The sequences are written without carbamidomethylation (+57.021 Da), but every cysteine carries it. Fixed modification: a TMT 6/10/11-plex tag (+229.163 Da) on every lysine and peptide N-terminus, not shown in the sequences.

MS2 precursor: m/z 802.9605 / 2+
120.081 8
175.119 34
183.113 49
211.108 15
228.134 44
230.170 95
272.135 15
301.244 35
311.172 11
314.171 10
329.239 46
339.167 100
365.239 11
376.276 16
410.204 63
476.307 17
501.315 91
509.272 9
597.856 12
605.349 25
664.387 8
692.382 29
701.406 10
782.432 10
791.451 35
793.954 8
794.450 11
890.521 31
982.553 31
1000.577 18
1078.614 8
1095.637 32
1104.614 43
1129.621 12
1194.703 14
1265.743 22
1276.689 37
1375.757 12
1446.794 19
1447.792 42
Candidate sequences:
* VFESVVVDVLNR, 0.99
Molecular formula: C70[13C]4H122N17[15N]O21
Explained intensity: 57%
Bonds covered: 8 of 11
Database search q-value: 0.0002
Protein's organism: Homo sapiens
Labelled peaks:
120.081  immonium F
175.119  y1
228.134  int. LN
230.170  intact tag
272.135  y2-NH3
301.244  a1
314.171  int. VVD
329.239  b1
476.307  b2
501.315  y4
605.349  b3
664.387  a4
692.382  b4
791.451  b5
793.954  prec-H2O++
794.450  prec-NH3++
890.521  b6
1000.577  y9
1104.614  b8
1129.621  y10
1276.689  y11

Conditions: Biological source: Homo sapiens. Conditions of this sample: material: lung tissue; clinical group: never-smoker lung adenocarcinoma without EGFR or ALK alteration; extract: tryptic peptides, high-pH reversed-phase fraction, global proteome; fraction: 9. Digested with trypsin. The peptide ions were fragmented by HCD; the mass spectrometer was Q Exactive.